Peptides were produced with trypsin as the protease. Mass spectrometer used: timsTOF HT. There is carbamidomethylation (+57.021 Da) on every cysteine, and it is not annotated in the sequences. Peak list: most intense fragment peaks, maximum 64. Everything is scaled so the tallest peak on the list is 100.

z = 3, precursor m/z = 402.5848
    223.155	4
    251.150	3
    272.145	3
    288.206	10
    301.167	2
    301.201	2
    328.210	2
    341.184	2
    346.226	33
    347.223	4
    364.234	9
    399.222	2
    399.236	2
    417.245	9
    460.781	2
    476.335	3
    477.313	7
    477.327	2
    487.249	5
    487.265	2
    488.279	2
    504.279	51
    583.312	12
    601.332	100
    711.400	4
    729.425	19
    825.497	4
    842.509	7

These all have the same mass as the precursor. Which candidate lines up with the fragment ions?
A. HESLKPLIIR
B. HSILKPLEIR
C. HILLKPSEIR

C; HILLKPSEIR.

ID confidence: 99%
Peak annotations: a2 at 223.155, b2 at 251.150, y2 at 288.206, y5^2 at 301.167, b3-H2O at 346.226, b3 at 364.234, y3-H2O at 399.236, y3 at 417.245, b4 at 477.313, y4-NH3 at 487.249, y4 at 504.279, y5-H2O at 583.312, y5 at 601.332, y6 at 729.425, y7 at 842.509